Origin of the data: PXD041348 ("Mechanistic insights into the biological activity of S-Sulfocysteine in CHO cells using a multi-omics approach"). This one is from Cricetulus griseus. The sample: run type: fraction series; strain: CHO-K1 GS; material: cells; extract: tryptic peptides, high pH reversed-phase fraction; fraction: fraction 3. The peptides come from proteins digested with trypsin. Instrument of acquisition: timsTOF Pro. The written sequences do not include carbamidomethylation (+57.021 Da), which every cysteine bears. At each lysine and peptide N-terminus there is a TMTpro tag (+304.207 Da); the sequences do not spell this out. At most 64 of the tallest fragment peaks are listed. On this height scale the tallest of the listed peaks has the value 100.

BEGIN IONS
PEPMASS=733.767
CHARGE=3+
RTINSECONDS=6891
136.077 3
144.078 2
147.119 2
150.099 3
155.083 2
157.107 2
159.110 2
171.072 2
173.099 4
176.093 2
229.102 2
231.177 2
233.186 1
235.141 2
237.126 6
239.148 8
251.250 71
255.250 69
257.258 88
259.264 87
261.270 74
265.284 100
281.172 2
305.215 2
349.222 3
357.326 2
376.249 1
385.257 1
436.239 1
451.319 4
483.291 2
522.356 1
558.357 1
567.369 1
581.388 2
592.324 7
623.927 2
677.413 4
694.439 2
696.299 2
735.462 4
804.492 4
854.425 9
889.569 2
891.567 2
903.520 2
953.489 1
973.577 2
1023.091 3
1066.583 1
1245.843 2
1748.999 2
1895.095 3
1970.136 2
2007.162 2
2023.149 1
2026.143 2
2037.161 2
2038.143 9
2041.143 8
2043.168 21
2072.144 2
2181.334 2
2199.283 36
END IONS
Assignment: ATDFDVLSYKK
Confidence: fairly confident
PTMs: only the fixed ones | Calculated monoisotopic mass: 2198.2769 Da | Matched intensity: 11% | Bond coverage: 6 of 10 | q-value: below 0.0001 | Measured neutral mass: 2198.279 Da | Residues the ladder does not order: T2-D3, F4-D5, S8-K10
Peak labels: 136.077 is imm(Y), 305.215 is cleaved tag, 376.249 is b(1), 451.319 is y(1), 558.357 is y(4)-H2O++, 567.369 is y(4)++, 592.324 is b(3), 804.492 is y(8)++, 854.425 is b(5), 903.520 is y(10)-H2O++, 953.489 is b(6), 1066.583 is b(7), 1748.999 is b(10), 2199.283 is parent